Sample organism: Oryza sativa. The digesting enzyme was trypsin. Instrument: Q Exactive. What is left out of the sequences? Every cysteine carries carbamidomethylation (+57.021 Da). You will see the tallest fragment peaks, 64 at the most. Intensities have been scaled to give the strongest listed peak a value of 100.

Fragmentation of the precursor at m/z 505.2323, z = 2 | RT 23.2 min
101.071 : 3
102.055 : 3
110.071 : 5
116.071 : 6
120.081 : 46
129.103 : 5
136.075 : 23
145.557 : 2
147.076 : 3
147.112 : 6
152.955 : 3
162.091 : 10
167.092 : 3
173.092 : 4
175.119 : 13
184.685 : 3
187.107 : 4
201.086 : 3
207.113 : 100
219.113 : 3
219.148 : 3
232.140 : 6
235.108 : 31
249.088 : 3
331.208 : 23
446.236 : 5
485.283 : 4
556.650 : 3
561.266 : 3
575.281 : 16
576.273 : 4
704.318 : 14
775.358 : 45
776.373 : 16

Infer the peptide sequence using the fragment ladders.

Charge 2+ and m/z 505.2323 put the neutral mass of the precursor at 1008.450 Da.

Beginning at water plus a proton (19.018), read the y ions from the C-terminus:
y1 175.119: +156.101 = R
y2 232.140: +57.021 = G
y3 331.208: +99.068 = V
y4 446.236: +115.028 = D
y5 575.281: +129.045 = E
y6 704.318: +129.037 = E
y7 775.358: +71.040 = A
Remaining mass between the last y ion and MH+: 234.10 = a gap consistent with A + Y, or F + S, or H + P

That gives (234.10 Da)AEEDVGR; these steps do not settle the rest.

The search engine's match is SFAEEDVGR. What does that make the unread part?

The gap of 234.10 is SF, calculated 234.100.
Total: 1008.451 Da calculated, 1008.450 Da from the precursor.

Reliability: 99%
Fragment assignments:
102.055 → immonium E
120.081 → immonium F
173.092 → internal AE-CO
175.119 → y1
201.086 → internal AE
207.113 → a2
219.113 → internal FA
232.140 → y2
235.108 → b2
331.208 → y3
446.236 → y4
575.281 → y5
704.318 → y6
775.358 → y7